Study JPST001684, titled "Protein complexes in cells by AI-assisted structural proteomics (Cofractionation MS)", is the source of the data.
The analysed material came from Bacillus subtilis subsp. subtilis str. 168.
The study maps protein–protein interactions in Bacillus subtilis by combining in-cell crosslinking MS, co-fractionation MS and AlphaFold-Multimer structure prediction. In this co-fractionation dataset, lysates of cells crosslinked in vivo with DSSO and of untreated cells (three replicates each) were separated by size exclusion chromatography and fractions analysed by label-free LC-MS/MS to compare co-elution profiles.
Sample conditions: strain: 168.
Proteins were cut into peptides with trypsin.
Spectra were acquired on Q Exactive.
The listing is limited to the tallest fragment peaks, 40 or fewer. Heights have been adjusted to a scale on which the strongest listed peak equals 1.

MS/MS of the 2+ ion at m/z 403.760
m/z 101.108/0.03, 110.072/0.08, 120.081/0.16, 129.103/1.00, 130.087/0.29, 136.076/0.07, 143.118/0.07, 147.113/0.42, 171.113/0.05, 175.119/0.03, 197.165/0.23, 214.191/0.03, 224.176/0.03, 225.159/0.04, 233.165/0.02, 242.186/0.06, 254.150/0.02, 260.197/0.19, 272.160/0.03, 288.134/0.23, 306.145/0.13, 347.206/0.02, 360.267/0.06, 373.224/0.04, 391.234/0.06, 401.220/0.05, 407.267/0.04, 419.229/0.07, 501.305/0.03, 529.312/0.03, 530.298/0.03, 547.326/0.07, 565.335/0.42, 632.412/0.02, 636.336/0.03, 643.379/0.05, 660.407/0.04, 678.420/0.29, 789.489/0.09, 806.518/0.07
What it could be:
* KIGTFLK | 99%
PTMs: none; Molecular formula: C39H67N9O9; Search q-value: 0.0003; Neutral mass: 805.505 Da
Peaks accounted for:
101.108,a1
120.081,imm F
129.103,y1-H2O
130.087,y1-NH3
143.118,int. IG-CO
147.113,y1
171.113,int. IG
214.191,a2
224.176,b2-H2O
225.159,b2-NH3
242.186,b2
254.150,int. IGT-H2O
260.197,y2
272.160,int. IGT
288.134,int. GTF-H2O
306.145,int. GTF
407.267,y3
419.229,int. IGTF
529.312,b5-H2O
530.298,b5-NH3
547.326,b5
565.335,y5
632.412,a6
643.379,b6-NH3
660.407,b6
678.420,y6
806.518,parent